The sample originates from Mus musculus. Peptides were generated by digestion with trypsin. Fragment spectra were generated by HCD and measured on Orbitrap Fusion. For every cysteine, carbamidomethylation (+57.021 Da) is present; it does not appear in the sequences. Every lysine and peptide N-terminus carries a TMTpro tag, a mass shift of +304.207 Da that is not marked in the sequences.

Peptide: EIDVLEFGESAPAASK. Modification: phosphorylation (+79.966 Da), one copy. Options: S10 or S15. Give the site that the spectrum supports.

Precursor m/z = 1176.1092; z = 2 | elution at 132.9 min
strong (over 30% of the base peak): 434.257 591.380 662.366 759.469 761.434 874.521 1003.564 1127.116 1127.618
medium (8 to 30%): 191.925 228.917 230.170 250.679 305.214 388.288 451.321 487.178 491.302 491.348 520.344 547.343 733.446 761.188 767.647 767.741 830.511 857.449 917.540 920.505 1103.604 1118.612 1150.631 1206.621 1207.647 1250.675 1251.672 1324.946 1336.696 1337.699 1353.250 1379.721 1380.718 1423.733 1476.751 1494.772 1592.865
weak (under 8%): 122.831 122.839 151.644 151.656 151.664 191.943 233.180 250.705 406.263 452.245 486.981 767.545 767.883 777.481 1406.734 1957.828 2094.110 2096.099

Localized to S15: EIDVLEFGESAPAAS(ph)K. Ion(s) y5 at 857.449, b10 at 1423.733 and b11 at 1494.772: match for S15, no match for S10.

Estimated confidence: secure
Labelled peaks: 305.21 whole tag | 406.26 a1 | 434.26 b1 | 451.32 y1 | 520.34 y2-H3PO4 | 547.34 b2 | 591.38 y3-H3PO4 | 662.37 b3 | 733.45 a4 | 759.47 y5-H3PO4 | 761.43 b4 | 830.51 y6-H3PO4 | 857.45 y5 | 874.52 b5 | 917.54 y7-H3PO4 | 1003.56 b6 | 1103.60 y9-H3PO4 | 1127.12 precursor-H3PO4++ | 1127.62 precursor-H3PO4++ isotope | 1150.63 b7 | 1207.65 b8 | 1250.68 y10-H3PO4 | 1251.67 y10-H3PO4 isotope | 1336.70 b9 | 1337.70 b9 isotope | 1379.72 y11-H3PO4 | 1380.72 y11-H3PO4 isotope | 1423.73 b10 | 1476.75 b11-H2O | 1494.77 b11